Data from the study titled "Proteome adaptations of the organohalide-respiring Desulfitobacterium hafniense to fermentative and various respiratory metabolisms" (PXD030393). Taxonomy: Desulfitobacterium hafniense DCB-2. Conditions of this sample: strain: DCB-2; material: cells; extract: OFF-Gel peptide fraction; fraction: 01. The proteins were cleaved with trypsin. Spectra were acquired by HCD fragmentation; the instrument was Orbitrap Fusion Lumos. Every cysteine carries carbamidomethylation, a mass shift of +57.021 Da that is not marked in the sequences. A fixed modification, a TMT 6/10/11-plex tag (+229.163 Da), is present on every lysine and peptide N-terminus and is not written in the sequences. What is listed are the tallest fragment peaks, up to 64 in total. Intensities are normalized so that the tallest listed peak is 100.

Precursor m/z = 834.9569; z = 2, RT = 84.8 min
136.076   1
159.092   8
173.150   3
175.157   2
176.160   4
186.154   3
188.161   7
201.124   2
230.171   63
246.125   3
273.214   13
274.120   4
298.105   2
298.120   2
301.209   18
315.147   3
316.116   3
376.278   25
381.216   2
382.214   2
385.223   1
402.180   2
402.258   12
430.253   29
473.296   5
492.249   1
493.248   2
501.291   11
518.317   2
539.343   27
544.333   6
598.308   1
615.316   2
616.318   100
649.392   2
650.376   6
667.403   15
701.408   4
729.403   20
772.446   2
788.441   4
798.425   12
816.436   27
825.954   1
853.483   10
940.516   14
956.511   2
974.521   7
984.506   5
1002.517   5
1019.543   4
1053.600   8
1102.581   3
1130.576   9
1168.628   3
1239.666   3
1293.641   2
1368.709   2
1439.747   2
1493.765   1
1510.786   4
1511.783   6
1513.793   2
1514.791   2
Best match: AEADISWQYK (99%)
Mods: only the fixed ones | Molecular formula: C71[13C]8H119N15[15N]2O22 | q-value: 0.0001 | From protein: Rhodanese domain protein (Dhaf_3866, B8FS94) | Protein positions: 39-48 | Species: Desulfitobacterium hafniense | Precursor neutral mass: 1667.899 Da | Stretches of unproven order: none
Matched peaks: 136.076 [Y immonium], 159.092 [W immonium], 201.124 [int. IS], 230.171 [whole tag], 246.125 [int. SW-CO], 273.214 [a1], 274.120 [int. SW], 298.105 [int. EAD-H2O], 301.209 [b1], 315.147 [int. WQ], 316.116 [int. EAD], 376.278 [y1], 402.180 [int. SWQ], 402.258 [a2], 430.253 [b2], 473.296 [a3], 501.291 [b3], 539.343 [y2], 598.308 [b4-H2O], 616.318 [b4], 649.392 [y3-H2O], 650.376 [y3-NH3], 667.403 [y3], 701.408 [a5], 729.403 [b5], 788.441 [a6], 798.425 [b6-H2O], 816.436 [b6], 825.954 [p-H2O(2+)], 853.483 [y4], 940.516 [y5], 974.521 [a7], 984.506 [b7-H2O], 1002.517 [b7], 1053.600 [y6], 1102.581 [a8], 1130.576 [b8], 1168.628 [y7], 1239.666 [y8], 1293.641 [b9], 1368.709 [y9]